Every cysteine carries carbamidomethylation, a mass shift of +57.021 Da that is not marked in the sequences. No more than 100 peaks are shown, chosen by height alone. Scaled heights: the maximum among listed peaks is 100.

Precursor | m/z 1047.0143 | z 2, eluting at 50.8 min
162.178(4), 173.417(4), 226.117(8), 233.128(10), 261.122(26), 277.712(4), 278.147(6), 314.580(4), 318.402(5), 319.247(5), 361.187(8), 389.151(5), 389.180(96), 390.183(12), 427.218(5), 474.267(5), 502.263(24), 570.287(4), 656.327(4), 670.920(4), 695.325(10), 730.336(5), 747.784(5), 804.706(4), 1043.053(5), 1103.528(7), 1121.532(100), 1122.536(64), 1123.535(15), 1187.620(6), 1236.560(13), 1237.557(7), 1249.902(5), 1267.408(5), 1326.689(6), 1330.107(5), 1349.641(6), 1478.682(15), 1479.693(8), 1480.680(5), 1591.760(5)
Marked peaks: 1121.532 y(9); 389.180 b(3); 1122.536 y(9) isotope; 261.122 b(2); 502.263 b(4); 1123.535 y(9) 2nd isotope; 1478.682 y(12); 1236.560 y(10); 390.183 b(3) isotope; 695.325 y(5); 233.128 a(2); 361.187 a(3); 1479.693 y(12) isotope; 1103.528 y(9)-H2O; 1237.557 y(10) isotope; 1349.641 y(11); 1591.760 y(13); 474.267 a(4); 427.218 int PSIE
Candidate: [+26.0157]-YAQLIEIDPSIEVFCNR
Assignment confidence: probable, 85%
PTMs: an acetaldehyde adduct on the N-terminus
Error: -7.6 ppm
Share of listed intensity explained: 80%
Bonds covered: 8 of 16
Protein: 2-succinyl-5-enolpyruvyl-6-hydroxy-3-cyclohexene-1-carboxylate synthase (menD, A5FG67)
Measured neutral mass: 2092.014 Da

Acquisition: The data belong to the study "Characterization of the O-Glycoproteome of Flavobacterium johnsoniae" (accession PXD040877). The sample was prepared from Flavobacterium johnsoniae UW101. Sample details: strain: UW101; material: soluble fraction; extract: SDS-PAGE gel bands, trypsin digest. Digestion enzyme: trypsin. Spectrometer: Orbitrap Fusion Lumos.